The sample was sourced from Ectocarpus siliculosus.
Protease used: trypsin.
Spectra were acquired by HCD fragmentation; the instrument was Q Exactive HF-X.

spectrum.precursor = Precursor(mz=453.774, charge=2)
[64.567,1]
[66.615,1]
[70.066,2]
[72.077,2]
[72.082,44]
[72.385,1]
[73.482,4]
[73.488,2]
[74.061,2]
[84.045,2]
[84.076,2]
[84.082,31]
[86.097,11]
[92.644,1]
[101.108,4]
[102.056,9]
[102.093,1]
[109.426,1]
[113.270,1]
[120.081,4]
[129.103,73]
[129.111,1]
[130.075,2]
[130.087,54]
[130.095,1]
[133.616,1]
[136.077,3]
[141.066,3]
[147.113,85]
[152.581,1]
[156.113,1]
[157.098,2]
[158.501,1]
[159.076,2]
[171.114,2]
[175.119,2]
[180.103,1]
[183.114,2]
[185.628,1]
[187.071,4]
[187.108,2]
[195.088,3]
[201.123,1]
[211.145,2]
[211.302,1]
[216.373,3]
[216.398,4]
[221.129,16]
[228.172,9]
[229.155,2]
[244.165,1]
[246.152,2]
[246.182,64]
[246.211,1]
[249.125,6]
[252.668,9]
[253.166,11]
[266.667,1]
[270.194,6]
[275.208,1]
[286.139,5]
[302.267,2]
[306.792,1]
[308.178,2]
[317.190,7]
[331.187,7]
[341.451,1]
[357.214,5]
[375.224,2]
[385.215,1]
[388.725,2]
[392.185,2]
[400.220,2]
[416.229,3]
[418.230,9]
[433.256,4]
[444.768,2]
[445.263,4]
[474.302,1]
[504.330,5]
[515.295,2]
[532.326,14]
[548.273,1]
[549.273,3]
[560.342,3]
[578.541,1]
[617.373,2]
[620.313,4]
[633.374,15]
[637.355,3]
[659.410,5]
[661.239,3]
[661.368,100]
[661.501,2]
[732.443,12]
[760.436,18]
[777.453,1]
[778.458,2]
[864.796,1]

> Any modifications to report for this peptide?
No.

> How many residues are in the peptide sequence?
7 residues in total.

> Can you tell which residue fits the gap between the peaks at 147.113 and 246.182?
Gap 99.069: valine (V), residue mass 99.068.

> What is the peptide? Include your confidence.
LRYVEVK (fairly high, 95%)

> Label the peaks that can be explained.
V immonium at 72.082, E-H2O immonium at 84.045, K-NH3 immonium at 84.082, L/I immonium at 86.097, K immonium at 101.108, E immonium at 102.056, y1-H2O at 129.103, y1-NH3 at 130.087, Y immonium at 136.077, y1 at 147.113, y2-H2O at 228.172, y2-NH3 at 229.155, y2 at 246.182, b2-NH3 at 253.166, b4^2 at 266.667, b2 at 270.194, b5^2 at 331.187, y3-H2O at 357.214, y3 at 375.224, y6-NH3^2 at 388.725, YVE internal at 392.185, b3-NH3 at 416.229, b3 at 433.256, prec-H2O^2 at 444.768, prec-NH3^2 at 445.263, a4 at 504.330, b4-NH3 at 515.295, b4 at 532.326, a5 at 633.374, y5 at 637.355, b5 at 661.368, a6 at 732.443, b6 at 760.436

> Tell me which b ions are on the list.
b2, b3, b4, b5 and b6.

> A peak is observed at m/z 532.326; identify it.
At m/z 532.326 the ion is b4, which denotes the first 4 residues (LRYV), charge 1+.